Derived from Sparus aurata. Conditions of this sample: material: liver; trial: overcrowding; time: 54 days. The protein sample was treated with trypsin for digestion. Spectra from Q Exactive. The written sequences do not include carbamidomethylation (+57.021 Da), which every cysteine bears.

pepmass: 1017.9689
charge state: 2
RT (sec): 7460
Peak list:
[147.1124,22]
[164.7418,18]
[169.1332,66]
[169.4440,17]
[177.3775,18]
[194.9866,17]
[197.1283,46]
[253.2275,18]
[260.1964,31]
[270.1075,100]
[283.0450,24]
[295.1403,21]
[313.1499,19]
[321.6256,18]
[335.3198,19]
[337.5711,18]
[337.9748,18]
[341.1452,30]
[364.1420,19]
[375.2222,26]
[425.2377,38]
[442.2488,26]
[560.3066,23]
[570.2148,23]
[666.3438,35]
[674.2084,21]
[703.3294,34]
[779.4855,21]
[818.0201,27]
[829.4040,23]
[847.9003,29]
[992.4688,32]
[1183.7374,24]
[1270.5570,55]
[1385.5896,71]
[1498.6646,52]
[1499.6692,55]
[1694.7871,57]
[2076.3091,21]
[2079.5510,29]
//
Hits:
#1 DGPAPVIDYDYYGAYDLK: 0.99
Calculated mass: 2033.9258 Da
Precursor error: -1.3 ppm
Share of listed intensity explained: 65%
Backbone bonds with an ion: 11 of 17
Taxon: Sparus aurata
Residues whose order the peaks leave open: D1-P3, P5-V6, Y9-D10, G13-Y15
Fragment matches: y1+ = 147.1124; y2+ = 260.1964; y3+ = 375.2222; y6+ = 666.3438; y7+ = 829.4040; y8+ = 992.4688; y10+ = 1270.5570; y11+ = 1385.5896; y12+ = 1498.6646; y14+ = 1694.7871; y14++ = 847.9003; b3+ = 270.1075; b4+ = 341.1452; a4+ = 313.1499; int PV-CO = 169.1332; int PV = 197.1283; int PVID = 425.2377; int PVIDYD = 703.3294; y12+ iso1 = 1499.6692